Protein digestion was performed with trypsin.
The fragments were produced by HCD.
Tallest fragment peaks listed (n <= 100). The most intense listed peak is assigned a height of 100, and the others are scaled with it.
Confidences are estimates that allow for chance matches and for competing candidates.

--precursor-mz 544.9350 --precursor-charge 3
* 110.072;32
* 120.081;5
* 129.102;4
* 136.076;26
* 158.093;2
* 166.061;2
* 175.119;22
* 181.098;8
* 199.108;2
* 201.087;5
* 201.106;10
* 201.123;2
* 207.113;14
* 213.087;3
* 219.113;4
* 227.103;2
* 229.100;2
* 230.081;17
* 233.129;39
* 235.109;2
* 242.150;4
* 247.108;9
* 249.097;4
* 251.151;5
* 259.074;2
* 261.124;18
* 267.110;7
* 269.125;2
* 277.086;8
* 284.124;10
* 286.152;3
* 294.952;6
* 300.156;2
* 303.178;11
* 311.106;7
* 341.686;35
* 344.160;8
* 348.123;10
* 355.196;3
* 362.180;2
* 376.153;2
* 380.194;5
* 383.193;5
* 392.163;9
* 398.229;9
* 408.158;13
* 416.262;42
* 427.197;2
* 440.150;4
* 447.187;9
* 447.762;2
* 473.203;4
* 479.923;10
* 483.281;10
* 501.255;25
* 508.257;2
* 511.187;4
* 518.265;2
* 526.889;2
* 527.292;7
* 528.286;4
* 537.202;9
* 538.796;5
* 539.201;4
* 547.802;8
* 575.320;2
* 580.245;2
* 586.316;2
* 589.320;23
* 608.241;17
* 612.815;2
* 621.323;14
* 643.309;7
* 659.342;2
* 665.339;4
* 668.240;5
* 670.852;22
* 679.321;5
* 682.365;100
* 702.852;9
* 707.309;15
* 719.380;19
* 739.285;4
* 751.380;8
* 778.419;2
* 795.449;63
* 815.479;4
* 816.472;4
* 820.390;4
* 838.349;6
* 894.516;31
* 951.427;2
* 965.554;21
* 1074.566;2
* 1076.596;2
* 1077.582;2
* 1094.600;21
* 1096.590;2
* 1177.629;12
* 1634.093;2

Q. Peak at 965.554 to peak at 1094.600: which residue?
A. The gap is 129.046, which matches glutamate (E), residue mass 129.043.

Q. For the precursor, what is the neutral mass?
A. Computed: 1631.783 Da. Method: (m/z − 1.00728) × 3.

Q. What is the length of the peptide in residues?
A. 13 residues long.

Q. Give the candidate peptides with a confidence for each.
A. MPYM(ox)EAVIHEIQR
Posterior probability: 0.99

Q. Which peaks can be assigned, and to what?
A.
mz,ion
175.119,y1 +R
303.178,y2 +Q
416.262,y3 +I
682.365,y5 +HE
341.686,y5(2+)
795.449,y6 +I
398.229,y6(2+)
894.516,y7 +V
447.762,y7(2+)
965.554,y8 +A
483.281,y8(2+)
1094.600,y9 +E
547.802,y9(2+)
621.323,y10(2+) +M(ox)
702.852,y11(2+) +Y
751.380,y12(2+) +P
501.255,y12(3+)
229.100,b2 +MP
392.163,b3 +Y
539.201,b4 +M(ox)
668.240,b5 +E
739.285,b6 +A
838.349,b7 +V
951.427,b8 +I
158.093,y1-NH3
286.152,y2-NH3
527.292,y4-H2O
665.339,y5-NH3
778.419,y6-NH3
1076.596,y9-H2O
538.796,y9-H2O(2+)
1177.629,y10-CH4SO
589.320,y10-CH4SO(2+)
670.852,y11-CH4SO(2+)
719.380,y12-CH4SO(2+)
201.106,a2
201.087,internal-EA
233.129,internal-PY-CO
242.150,internal-IQ
249.097,internal-HE-H2O
251.151,internal-IH
259.074,internal-M(ox)E-H2O
261.124,internal-PY
267.110,internal-HE
277.086,internal-M(ox)E
300.156,internal-EAV
311.106,internal-YM(ox)
348.123,internal-M(ox)EA
362.180,internal-IHE-H2O
380.194,internal-IHE
408.158,internal-PYM(ox)
440.150,internal-YM(ox)E
511.187,internal-YM(ox)EA
537.202,internal-PYM(ox)E
608.241,internal-PYM(ox)EA
707.309,internal-PYM(ox)EAV
110.072,immonium H
136.076,immonium Y